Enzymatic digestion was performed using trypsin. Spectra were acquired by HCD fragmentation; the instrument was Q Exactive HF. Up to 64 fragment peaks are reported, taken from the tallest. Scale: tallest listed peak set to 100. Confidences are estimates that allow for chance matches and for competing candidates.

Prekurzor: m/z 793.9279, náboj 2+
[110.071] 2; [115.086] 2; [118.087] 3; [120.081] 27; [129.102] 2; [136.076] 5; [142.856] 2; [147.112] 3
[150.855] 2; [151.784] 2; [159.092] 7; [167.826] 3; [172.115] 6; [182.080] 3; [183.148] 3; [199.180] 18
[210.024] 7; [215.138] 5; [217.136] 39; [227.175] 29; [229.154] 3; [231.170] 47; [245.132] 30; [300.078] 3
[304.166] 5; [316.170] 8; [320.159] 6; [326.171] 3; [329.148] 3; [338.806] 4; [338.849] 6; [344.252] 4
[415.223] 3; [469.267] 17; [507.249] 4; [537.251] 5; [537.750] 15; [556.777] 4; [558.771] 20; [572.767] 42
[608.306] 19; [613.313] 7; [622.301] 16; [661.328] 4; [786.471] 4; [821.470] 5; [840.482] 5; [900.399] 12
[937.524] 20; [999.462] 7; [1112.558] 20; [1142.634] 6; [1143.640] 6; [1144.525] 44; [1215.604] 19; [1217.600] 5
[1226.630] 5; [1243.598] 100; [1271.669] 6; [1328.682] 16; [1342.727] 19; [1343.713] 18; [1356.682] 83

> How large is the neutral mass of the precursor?
Result 1585.841 Da; calc: (m/z − 1.00728) × 2.

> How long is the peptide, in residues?
14 residues.

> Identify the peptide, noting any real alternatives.
MLAEDELRDAVLLV (confidence 0.99)

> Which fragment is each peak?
{"y1": 118.087, "int. LL-28": 199.180, "a2": 217.136, "int. LL": 227.175, "y2": 231.170, "b2": 245.132, "b3": 316.170, "y3": 344.252, "b9^2": 537.251, "b10^2": 572.767, "b11^2": 622.301, "y10": 1142.634, "y10 isotope": 1143.640, "b10": 1144.525, "a11": 1215.604, "b11": 1243.598, "y11": 1271.669, "a12": 1328.682, "y12": 1342.727, "b12": 1356.682}

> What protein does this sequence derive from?
ADP-ribosylation factor 1 (ARF1, P84077), residues 110 to 123; it is shared, with other genes numbering 1.

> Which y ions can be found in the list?
y1, y2, y3, y10, y11 and y12.

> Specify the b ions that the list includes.
b2, b3, b9, b10, b11 and b12.

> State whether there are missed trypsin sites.
1; cleavage was missed after R8.